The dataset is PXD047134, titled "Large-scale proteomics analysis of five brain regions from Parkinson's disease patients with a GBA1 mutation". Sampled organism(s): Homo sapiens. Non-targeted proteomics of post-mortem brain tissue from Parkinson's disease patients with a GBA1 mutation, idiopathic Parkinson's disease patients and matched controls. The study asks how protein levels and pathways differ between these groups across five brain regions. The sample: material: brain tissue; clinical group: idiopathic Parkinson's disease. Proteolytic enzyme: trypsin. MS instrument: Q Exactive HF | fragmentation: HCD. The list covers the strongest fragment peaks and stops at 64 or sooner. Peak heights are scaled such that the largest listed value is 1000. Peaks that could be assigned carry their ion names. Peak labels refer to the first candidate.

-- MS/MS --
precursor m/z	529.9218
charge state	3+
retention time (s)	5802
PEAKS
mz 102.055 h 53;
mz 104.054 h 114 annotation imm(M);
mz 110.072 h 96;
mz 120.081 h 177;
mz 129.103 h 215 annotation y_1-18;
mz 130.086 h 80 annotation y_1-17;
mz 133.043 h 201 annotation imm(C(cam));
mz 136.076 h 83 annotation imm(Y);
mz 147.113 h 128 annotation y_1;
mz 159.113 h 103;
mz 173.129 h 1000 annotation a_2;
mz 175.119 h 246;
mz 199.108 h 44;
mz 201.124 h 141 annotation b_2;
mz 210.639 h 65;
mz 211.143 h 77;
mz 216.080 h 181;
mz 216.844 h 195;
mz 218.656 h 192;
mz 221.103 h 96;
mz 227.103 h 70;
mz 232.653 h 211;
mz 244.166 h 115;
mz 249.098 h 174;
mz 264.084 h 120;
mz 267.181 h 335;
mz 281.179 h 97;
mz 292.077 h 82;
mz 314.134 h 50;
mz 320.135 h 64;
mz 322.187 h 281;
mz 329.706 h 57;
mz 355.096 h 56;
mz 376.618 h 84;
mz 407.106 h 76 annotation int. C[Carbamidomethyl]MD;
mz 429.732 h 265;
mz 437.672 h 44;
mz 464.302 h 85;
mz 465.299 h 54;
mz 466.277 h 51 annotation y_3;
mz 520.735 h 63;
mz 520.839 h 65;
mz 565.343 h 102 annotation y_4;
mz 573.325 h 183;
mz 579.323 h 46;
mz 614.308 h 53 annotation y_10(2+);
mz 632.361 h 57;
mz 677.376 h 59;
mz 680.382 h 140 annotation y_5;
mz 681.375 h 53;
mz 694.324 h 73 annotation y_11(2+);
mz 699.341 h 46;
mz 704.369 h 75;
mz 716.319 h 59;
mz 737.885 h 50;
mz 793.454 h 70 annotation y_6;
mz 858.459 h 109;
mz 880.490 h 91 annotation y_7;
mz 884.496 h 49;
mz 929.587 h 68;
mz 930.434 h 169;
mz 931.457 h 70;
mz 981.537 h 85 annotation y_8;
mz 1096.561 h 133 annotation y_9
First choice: SLC[Carbamidomethyl]MDTSLDVYRK, confident, 99%
Mods: carbamidomethylation on C3 | Elemental formula: C66H110N18O23S2 | Mass error: +0.2 ppm | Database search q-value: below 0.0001 | Protein: Dehydrogenase/reductase SDR family member 7 (DHRS7, Q9Y394) | Protein positions: 145-157 | Organism: Homo sapiens | Stretches of unproven order: S1-L2, Y11-R12
Likely also present: LPRPPPPEMPESLK, charge 3, m/z 529.96; its peaks: b_2 211.143, b_4 464.302, y_5 573.325, y_6 704.369, b_8 884.496